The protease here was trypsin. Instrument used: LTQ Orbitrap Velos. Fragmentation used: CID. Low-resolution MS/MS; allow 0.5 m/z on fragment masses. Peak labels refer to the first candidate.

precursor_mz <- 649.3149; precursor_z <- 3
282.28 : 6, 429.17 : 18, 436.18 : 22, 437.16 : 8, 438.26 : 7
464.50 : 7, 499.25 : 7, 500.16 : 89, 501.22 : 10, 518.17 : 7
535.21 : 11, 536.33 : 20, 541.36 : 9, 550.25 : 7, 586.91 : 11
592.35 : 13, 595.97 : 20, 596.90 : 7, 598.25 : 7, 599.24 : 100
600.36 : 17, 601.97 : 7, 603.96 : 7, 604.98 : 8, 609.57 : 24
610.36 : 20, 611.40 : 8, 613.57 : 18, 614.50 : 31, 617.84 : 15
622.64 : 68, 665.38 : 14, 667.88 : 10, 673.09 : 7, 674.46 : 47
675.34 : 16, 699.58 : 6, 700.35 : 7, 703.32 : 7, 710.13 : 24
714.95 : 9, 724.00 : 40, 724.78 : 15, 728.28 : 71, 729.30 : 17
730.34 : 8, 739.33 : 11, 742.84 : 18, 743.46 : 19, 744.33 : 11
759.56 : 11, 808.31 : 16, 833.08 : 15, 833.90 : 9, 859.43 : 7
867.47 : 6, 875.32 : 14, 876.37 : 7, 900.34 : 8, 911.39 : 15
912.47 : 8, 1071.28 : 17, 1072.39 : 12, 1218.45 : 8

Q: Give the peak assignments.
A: {"y3 +M(ox)TR(+6)": 429.17, "y4 +A": 500.16, "y5 +V": 599.24, "y6 +E": 728.28, "y7 +F": 875.32, "y8++ +C(cam)": 518.17, "b5": 592.35, "b6 +F": 739.33, "b8 +GD": 911.39, "b9 +C(cam)": 1071.28, "b9++": 536.33, "b10 +F": 1218.45, "b10++": 609.57, "b11++ +E": 674.46, "b12++ +V": 724.00, "b13++ +A": 759.56, "b14++ +M(ox)": 833.08, "b11-H2O++": 665.38, "b12-H2O++": 714.95, "y4 isotope": 501.22, "y5 isotope": 600.36, "y6 isotope": 729.30, "y7 isotope": 876.37, "b8 isotope": 912.47, "b9 isotope": 1072.39}

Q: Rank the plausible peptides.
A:
* ILHIDFGDC(cam)FEVAM(ox)TR(+6) (prob. 0.99)

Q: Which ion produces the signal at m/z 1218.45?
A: m/z 1218.45 is due to b10, that is, the first 10 residues (ILHIDFGDCF), charge 1+.

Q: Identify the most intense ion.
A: The ion y5 gives the peak at m/z 599.24; it corresponds to the last 5 residues (VAMTR), charge 1+.